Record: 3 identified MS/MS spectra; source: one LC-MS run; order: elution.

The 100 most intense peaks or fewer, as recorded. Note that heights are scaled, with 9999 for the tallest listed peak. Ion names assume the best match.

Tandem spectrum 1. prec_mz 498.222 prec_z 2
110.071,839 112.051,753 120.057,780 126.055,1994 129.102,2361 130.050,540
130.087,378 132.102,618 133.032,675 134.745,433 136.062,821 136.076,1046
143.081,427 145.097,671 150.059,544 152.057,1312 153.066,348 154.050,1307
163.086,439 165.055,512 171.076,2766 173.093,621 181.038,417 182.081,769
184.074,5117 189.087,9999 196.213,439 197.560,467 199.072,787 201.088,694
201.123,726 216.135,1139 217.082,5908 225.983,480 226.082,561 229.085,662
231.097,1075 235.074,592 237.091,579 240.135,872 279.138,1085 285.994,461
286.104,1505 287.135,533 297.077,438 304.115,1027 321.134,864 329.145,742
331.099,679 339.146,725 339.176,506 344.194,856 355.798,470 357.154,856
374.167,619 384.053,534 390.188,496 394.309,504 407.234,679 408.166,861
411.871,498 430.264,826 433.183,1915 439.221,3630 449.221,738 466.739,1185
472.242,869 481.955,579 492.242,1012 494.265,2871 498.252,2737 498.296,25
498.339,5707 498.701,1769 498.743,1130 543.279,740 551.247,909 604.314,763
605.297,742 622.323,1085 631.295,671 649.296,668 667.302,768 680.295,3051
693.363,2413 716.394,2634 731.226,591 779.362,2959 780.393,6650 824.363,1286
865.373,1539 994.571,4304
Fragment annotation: y(1) 150.059, y(2) 237.091, y(5) 551.247, y(6) 680.295, y(7) 779.362, y(7)^2 390.188, b(2) 217.082, b(2)-H2O 199.072, a(2) 189.087, internal VEKD 472.242
Proposed peptide: SEVEKDASM
Match confidence: 98%
Matched intensity: 21%
Further peaks fit a co-eluting peptide: SESAQSKM(+15.99)L [z=2] - y(1) 132.102, y(2) 279.138, b(3) 304.115, y(3) 407.234, y(4) 494.265, y(5) 622.323, y(6) 693.363, y(7) 780.393, b(8) 865.373

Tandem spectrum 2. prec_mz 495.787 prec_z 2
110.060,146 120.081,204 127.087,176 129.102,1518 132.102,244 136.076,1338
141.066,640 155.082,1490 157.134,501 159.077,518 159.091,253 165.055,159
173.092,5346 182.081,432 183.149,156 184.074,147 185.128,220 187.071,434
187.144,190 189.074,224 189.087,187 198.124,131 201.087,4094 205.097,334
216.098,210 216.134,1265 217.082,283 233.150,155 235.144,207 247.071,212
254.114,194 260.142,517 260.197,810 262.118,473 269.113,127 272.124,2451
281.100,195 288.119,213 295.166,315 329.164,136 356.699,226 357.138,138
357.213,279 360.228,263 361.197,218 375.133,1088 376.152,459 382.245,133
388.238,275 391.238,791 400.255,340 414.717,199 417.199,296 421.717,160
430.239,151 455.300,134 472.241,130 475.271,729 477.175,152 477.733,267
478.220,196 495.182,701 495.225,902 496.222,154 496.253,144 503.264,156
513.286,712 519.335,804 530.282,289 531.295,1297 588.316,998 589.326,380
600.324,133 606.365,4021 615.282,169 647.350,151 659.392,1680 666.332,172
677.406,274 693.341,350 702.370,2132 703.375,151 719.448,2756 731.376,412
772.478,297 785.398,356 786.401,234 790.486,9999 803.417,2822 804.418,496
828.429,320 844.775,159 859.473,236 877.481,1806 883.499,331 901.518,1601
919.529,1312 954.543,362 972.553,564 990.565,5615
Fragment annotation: y(1) 132.102, y(2) 260.197, y(3) 391.238, y(4) 519.335, y(5) 606.365, y(6) 719.448, y(6)^2 360.228, y(7) 790.486, y(8) 919.529, b(2) 201.087, b(3) 272.124, b(5) 472.241, b(7) 731.376, b(8) 859.473, b(8)^2 430.239, y(7)-H2O 772.478, y(8)-H2O 901.518, b(3)-H2O 254.114, a(2) 173.092, parent 990.565, internal AL-CO 157.134, internal AL 185.128, internal SK-H2O 198.124, internal SK 216.134, internal KM 260.142, internal KMK 388.238, internal ALSK 400.255, internal SKMK 475.271
Proposed peptide: AEALSKMKL
Match confidence: 99%
Matched intensity: 58%
Further peaks fit a co-eluting peptide: GETNGRIGW [z=2] - b(2) 187.071, y(1) 205.097, y(2) 262.118, b(3) 288.119, b(6) 615.282, y(6) 702.370, y(7) 803.417

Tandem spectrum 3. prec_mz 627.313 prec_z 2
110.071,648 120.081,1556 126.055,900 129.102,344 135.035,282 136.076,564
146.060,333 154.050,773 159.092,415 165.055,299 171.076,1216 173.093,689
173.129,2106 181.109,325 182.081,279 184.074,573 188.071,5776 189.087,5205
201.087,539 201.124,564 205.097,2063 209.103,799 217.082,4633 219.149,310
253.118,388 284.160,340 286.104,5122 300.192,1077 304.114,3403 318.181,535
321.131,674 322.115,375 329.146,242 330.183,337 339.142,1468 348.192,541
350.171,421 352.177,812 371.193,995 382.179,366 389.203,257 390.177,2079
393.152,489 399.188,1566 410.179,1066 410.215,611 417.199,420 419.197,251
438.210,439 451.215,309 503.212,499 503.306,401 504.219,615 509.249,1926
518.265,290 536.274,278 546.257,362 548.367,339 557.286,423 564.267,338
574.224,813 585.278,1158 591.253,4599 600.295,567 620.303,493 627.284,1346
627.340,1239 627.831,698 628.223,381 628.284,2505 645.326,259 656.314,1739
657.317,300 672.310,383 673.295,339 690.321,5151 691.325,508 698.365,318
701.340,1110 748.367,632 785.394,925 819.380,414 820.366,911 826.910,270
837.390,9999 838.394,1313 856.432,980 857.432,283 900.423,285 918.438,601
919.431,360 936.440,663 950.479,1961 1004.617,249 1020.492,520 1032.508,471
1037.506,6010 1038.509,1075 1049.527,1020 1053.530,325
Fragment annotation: y(1) 205.097, y(2) 318.181, y(8) 1053.530, b(2) 201.087, b(3) 329.146, b(5) 620.303, b(6) 748.367, b(8) 936.440, b(9) 1049.527, y(8)-H2O^2 518.265, b(8)-H2O 918.438, b(9)-NH3 1032.508, a(2) 173.093, imm. Y 136.076, imm. W 159.092
Proposed peptide: AEQKYQSTLW
Match confidence: 90%
Matched intensity: 8%
Further peaks fit a co-eluting peptide: SESLFVSNHAY [z=2] - y(1) 182.081, b(2) 217.082, y(2) 253.118, b(3) 304.114, y(3) 390.177, b(4) 417.199, y(4) 504.219, b(5) 564.267, y(5) 591.253, y(6) 690.321, y(7) 837.390, y(8) 950.479, y(9) 1037.506

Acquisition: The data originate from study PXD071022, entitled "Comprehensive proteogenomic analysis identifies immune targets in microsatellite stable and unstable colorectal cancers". Species: Homo sapiens. Recorded for this sample: material: primary tumor tissue (sigmoid colon); clinical group: colon adenocarcinoma; extract: HLA class I peptides (W6/32 immunoprecipitation). The workflow contained no protease digestion step. Data acquired on Orbitrap Ascend.